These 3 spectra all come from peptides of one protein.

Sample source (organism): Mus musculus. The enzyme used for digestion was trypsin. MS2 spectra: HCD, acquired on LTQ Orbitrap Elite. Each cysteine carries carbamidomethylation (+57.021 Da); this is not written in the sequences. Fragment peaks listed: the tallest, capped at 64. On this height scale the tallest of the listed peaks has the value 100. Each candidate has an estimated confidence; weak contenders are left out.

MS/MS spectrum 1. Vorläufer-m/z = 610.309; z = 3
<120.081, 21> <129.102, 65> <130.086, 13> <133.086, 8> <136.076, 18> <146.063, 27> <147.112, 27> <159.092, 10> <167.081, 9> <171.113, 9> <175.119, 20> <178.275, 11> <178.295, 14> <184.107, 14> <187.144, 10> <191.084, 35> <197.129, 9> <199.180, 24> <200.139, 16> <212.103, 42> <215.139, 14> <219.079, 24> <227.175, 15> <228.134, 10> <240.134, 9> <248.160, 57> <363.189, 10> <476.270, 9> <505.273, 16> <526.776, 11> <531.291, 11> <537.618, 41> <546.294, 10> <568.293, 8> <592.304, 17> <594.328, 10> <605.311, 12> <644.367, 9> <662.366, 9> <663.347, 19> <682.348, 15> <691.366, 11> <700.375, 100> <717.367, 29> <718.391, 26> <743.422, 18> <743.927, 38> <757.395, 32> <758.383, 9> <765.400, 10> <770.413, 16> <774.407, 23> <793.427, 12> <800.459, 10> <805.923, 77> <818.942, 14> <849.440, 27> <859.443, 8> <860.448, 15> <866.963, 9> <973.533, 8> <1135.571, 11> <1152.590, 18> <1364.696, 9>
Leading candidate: MSPNPDREAILELDTK
How sure: near certain
Peak identities: {"y1": 147.11, "y2": 248.16, "y3": 363.19, "y4": 476.27, "y5": 605.31, "y6": 718.39, "y10(2+)": 594.33, "y12(2+)": 700.38, "y13(2+)": 757.40, "y14(2+)": 805.92, "y14(3+)": 537.62, "y15(2+)": 849.44, "b2": 219.08, "y1-18": 129.10, "y1-17": 130.09, "y12-18(2+)": 691.37, "a2": 191.08, "internal-PDREAI": 682.35}

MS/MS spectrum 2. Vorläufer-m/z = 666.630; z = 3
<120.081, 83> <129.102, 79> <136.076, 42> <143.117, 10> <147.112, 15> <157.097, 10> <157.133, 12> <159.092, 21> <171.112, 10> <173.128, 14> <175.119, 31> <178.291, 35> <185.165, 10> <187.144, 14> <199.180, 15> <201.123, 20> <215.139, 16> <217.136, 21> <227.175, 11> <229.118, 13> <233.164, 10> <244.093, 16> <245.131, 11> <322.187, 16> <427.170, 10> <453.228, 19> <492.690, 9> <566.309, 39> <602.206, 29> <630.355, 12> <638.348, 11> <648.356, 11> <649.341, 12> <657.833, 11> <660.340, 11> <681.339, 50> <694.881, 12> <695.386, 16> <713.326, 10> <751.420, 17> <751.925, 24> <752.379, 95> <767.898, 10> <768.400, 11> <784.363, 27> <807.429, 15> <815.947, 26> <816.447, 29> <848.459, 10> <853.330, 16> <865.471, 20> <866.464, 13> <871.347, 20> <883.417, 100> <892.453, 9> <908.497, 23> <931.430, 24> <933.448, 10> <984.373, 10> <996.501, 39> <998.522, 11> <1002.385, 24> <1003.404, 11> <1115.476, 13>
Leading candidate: DQDNEPATMLMADLMFR
How sure: near certain
Peak identities: {"y1": 175.12, "y2": 322.19, "y3": 453.23, "y4": 566.31, "y5": 681.34, "y6": 752.38, "y7": 883.42, "y8": 996.50, "b2": 244.09, "b5": 602.21, "b8": 871.35, "b9": 1002.39, "b10": 1115.48, "b8-18": 853.33, "b9-18": 984.37, "internal-DL-28": 201.12, "internal-ML-28": 217.14, "internal-DL": 229.12, "internal-ML": 245.13, "immonium F": 120.08}

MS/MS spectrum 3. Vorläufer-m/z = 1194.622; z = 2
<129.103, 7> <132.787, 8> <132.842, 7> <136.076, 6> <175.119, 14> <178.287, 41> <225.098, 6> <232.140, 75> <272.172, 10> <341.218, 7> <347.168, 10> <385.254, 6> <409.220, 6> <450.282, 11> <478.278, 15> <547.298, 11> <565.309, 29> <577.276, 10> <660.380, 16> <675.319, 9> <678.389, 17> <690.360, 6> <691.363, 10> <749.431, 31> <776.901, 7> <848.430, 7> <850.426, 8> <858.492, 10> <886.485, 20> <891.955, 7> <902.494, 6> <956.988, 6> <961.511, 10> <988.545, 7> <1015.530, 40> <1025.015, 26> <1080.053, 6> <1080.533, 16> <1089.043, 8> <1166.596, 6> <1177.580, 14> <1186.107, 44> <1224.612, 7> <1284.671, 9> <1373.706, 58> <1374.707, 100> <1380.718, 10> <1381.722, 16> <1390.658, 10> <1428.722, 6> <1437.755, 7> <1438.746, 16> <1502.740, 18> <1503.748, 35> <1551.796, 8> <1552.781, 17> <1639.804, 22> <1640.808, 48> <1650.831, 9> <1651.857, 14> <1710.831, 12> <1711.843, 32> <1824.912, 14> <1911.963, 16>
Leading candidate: VLQHSLAHEPVSELSALMVDGR
How sure: near certain
Peak identities: {"y1": 175.12, "y2": 232.14, "y3": 347.17, "y5": 577.28, "y6": 690.36, "y8": 848.43, "y9": 961.51, "y11": 1177.58, "y13": 1373.71, "y14": 1502.74, "y15": 1639.80, "y16": 1710.83, "b3": 341.22, "b4": 478.28, "b5": 565.31, "b6": 678.39, "b7": 749.43, "b8": 886.49, "b9": 1015.53, "b5-18": 547.30, "b6-18": 660.38, "a4": 450.28, "a8": 858.49, "parent-17(2+)": 1186.11, "internal-HS": 225.10, "internal-HSLA": 409.22}

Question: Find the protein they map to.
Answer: Tetratricopeptide repeat protein 21B (Ttc21b, Q0HA38).

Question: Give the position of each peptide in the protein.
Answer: MSPNPDREAILELDTK (83-98), VLQHSLAHEPVSELSALMVDGR (810-831), DQDNEPATMLMADLMFR (947-963).

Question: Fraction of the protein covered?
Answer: The peptides cover 55 of the 1315 residues, i.e. 4%.